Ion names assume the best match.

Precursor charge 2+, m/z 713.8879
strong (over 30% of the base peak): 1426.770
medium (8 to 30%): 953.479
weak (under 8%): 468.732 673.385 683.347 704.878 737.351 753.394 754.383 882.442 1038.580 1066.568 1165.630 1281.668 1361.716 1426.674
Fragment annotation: 1426.770 precursor+, 953.479 b_9+, 1165.630 b_11+, 1066.568 b_10+, 704.878 precursor-H2O++, 754.383 b_7+, 673.385 y_6+, 882.442 b_8+, 468.732 b_9-NH3++, 737.351 b_7-NH3+
Shortlist:
1. NTGRPLDQALVDK, fairly confident, 90%
Chemical formula: C60H103N19O21 | Monoisotopic mass: 1425.7576 Da | Bond coverage: 5 of 12 | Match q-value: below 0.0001 | Protein: Periplasmic beta-glucosidase (bglX, A0A3M7L6Z4) | Protein's organism: Chryseobacterium nematophagum | Residues whose order the peaks leave open: N1-D7, D12-K13

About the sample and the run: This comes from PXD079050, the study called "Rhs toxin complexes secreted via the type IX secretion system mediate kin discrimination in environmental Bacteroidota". The sample was prepared from Chryseobacterium nematophagum. Conditions of this sample: material: culture supernatant (secreted proteins); time: overnight culture; extract: TCA precipitation. The sample was digested using trypsin. Instrument: timsTOF HT.